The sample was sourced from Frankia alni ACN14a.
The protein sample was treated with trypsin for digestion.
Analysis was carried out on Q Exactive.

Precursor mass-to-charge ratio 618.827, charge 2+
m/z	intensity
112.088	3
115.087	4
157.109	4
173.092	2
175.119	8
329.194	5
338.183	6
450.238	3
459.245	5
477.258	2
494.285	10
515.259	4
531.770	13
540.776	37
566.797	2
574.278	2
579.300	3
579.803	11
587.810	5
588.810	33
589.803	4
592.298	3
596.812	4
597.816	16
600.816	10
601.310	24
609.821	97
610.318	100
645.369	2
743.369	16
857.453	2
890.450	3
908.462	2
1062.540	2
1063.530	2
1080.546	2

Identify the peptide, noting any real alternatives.
ATRGELDRYR
Match probability: 99%

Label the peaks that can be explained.
112.088 R-NH3 immonium, 157.109 y1-H2O, 173.092 b2, 175.119 y1, 329.194 b3, 338.183 y2, 450.238 b8^2+, 477.258 y3-NH3, 494.285 y3, 515.259 b5, 531.770 b9^2+, 609.821 precursor-H2O^2+, 610.318 precursor-NH3^2+, 743.369 b7, 890.450 y7-H2O, 908.462 y7, 1062.540 b9

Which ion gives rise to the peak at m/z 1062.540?
The peak at m/z 1062.540 belongs to b9, i.e. the first 9 residues (ATRGELDRY), charge 1+.

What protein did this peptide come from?
Branched-chain-amino-acid aminotransferase (ilvE, Q0RDJ5), residues 281 to 290.